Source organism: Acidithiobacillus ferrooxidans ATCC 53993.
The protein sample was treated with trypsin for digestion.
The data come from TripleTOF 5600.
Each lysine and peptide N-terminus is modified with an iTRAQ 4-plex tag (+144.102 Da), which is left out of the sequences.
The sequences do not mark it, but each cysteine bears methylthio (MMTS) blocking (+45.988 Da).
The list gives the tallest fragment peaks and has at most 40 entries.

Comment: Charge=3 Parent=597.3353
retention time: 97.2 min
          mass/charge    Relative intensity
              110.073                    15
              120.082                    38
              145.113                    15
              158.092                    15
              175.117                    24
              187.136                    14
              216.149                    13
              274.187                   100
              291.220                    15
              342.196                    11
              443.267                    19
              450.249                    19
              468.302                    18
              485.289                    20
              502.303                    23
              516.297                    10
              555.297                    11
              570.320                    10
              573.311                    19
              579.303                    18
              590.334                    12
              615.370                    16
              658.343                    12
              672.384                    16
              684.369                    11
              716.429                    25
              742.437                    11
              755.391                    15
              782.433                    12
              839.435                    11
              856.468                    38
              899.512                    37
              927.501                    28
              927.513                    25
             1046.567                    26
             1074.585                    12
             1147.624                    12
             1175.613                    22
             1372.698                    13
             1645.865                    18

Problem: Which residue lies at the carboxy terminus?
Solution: Arginine [R].

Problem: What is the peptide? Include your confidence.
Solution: ALREQGGAFTLIDVR [near certain, 99%]

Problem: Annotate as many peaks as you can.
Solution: y1 at 175.117 | y2 at 274.187 | y4 at 502.303 | y6 at 716.429 | b1 at 216.149 | b5 at 742.437 | b7 at 856.468 | b8 at 927.513 | b9 at 1074.585 | b10 at 1175.613 | y1-NH3 at 158.092 | b3-NH3 at 468.302 | b6-NH3 at 782.433 | b7-NH3 at 839.435 | b10-H2O++ at 579.303 | a8 at 899.512 | imm(F) at 120.082